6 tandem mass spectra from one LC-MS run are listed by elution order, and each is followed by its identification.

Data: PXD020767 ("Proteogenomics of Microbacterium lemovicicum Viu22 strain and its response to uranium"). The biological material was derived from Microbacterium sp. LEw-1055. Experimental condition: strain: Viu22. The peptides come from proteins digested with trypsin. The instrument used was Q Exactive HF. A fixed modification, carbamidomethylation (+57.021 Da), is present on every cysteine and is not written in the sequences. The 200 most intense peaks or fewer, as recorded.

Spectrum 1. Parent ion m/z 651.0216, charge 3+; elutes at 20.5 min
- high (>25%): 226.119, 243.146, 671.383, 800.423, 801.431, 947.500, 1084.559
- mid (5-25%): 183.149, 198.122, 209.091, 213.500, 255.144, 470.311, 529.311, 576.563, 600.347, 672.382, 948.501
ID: KVNKPQTAHFEAAGVTPR (0.90)
Calculated mass: 1950.0435 Da | Error: -0.3 ppm | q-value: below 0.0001 | Observed mass: 1950.043 Da
Labelled peaks: 226.119 (internal PQ), 947.500 (y9), 800.423 (y8), 243.146 (internal NK), 671.383 (y7), 801.431 (y8 13C), 1084.559 (y10), 529.311 (y5), 948.501 (y9 13C), 600.347 (y6), 672.382 (y7 13C), 470.311 (b4), 255.144 (y2-NH3), 198.122 (internal PQ-CO)

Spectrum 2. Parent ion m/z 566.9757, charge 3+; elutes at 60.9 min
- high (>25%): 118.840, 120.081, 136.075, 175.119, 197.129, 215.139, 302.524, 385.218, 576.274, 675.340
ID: RLDPTQLSLVGDQTR (0.90)
Calculated mass: 1697.9060 Da | Error: -0.5 ppm | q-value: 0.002 | Observed mass: 1697.905 Da
Labelled peaks: 576.274 (y5), 385.218 (b3), 675.340 (y6), 175.119 (y1)

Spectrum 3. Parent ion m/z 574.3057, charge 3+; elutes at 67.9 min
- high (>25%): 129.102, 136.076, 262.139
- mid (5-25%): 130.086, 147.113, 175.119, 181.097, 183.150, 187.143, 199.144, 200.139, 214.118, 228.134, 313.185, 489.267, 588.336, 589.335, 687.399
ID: NPFRVEYQVVNLDK (0.90)
Calculated mass: 1719.8944 Da | Error: +0.5 ppm | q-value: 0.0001 | Observed mass: 1719.895 Da
Labelled peaks: 136.076 (imm Y), 129.102 (y1-H2O), 262.139 (y2), 588.336 (y5), 214.118 (internal VN), 147.113 (y1), 228.134 (internal QV), 489.267 (y4), 687.399 (y6), 589.335 (y5 13C), 199.144 (internal VV), 130.086 (y1-NH3), 200.139 (internal QV-CO), 313.185 (internal VVN)

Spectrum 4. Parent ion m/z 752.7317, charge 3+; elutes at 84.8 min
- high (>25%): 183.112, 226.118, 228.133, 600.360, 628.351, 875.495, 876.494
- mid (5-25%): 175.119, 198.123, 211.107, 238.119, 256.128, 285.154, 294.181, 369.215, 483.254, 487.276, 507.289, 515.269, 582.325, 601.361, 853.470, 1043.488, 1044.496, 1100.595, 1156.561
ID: INGEDPGRGFLPQPGTINVFK (0.90)
Calculated mass: 2255.1699 Da | Error: +1.5 ppm | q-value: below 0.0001 | Observed mass: 2255.173 Da
Labelled peaks: 875.495 (y8), 226.118 (internal PQ), 628.351 (internal PGRGFL), 228.133 (b2), 876.494 (y8 13C), 1156.561 (b11), 507.289 (y4), 1043.488 (b10), 294.181 (y2), 582.325 (internal PGTINV), 198.123 (internal PQ-CO), 211.107 (b2-NH3), 483.254 (internal PGTIN), 238.119 (internal PGT-H2O), 1100.595 (y10), 256.128 (internal PGT), 285.154 (b3), 1044.496 (b10 13C), 515.269 (internal PGRGF)

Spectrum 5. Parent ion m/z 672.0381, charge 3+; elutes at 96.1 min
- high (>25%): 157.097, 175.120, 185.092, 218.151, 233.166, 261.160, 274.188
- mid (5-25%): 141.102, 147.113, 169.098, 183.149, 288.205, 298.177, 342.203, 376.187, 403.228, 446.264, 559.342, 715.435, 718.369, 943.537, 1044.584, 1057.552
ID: FLDLAQRLPELTVDEVR (0.90)
Calculated mass: 2013.0895 Da | Error: +1.5 ppm | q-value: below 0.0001 | Observed mass: 2013.092 Da
Labelled peaks: 233.166 (a2), 175.120 (y1), 274.188 (y2), 261.160 (b2), 376.187 (b3), 1057.552 (y9), 403.228 (y3), 718.369 (y6), 342.203 (internal LDL)

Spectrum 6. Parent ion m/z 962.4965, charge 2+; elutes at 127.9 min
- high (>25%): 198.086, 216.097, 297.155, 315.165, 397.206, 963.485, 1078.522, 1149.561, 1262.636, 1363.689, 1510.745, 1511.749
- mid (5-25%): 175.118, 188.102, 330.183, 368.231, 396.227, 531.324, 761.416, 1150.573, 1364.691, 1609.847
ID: QSVVFTLADMATELTAAR (0.99)
Calculated mass: 1922.9772 Da | Error: +0.7 ppm | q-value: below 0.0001 | Observed mass: 1922.978 Da
Labelled peaks: 1149.561 (y11), 1363.689 (y13), 1510.745 (y14), 315.165 (b3), 297.155 (b3-H2O), 1078.522 (y10), 216.097 (b2), 198.086 (b2-H2O), 1511.749 (y14 13C), 1262.636 (y12), 397.206 (b4-NH3), 1150.573 (y11 13C), 396.227 (b4-H2O), 761.416 (y7), 531.324 (y5), 1364.691 (y13 13C), 188.102 (a2), 1609.847 (y15), 175.118 (y1)